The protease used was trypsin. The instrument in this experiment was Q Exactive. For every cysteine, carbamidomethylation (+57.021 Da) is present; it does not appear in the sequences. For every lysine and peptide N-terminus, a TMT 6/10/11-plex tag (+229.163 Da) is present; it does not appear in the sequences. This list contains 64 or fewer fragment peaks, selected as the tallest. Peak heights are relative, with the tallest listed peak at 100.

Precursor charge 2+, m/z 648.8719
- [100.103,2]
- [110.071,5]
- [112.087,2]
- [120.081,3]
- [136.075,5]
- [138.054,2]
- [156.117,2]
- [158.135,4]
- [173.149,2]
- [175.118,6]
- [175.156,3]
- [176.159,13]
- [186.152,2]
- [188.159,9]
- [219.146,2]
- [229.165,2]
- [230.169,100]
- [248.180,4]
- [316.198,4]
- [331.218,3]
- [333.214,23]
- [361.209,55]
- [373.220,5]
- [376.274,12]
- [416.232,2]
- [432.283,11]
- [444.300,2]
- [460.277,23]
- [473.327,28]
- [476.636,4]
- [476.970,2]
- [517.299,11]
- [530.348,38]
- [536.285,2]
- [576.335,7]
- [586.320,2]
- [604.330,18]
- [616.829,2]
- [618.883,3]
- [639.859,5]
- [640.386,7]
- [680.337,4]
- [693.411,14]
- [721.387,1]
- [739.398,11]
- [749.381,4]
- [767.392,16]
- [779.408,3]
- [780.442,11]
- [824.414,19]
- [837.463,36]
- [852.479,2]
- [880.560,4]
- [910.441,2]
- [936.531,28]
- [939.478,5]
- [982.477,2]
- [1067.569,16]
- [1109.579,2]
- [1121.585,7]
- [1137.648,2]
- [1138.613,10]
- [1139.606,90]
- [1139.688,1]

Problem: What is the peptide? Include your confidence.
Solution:
* MVGSYGPK 0.99

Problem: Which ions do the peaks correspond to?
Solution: 136.08 -> imm(Y); 230.17 -> intact tag; 333.21 -> a1+; 361.21 -> b1+; 376.27 -> y1+; 432.28 -> a2+; 460.28 -> b2+; 473.33 -> y2+; 517.30 -> b3+; 530.35 -> y3+; 576.34 -> a4+; 586.32 -> b4-H2O+; 604.33 -> b4+; 639.86 -> precursor-H2O++; 693.41 -> y4+; 739.40 -> a5+; 749.38 -> b5-H2O+; 767.39 -> b5+; 780.44 -> y5+; 824.41 -> b6+; 837.46 -> y6+; 936.53 -> y7+

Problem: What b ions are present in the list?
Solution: b1, b2, b3, b4, b5 and b6.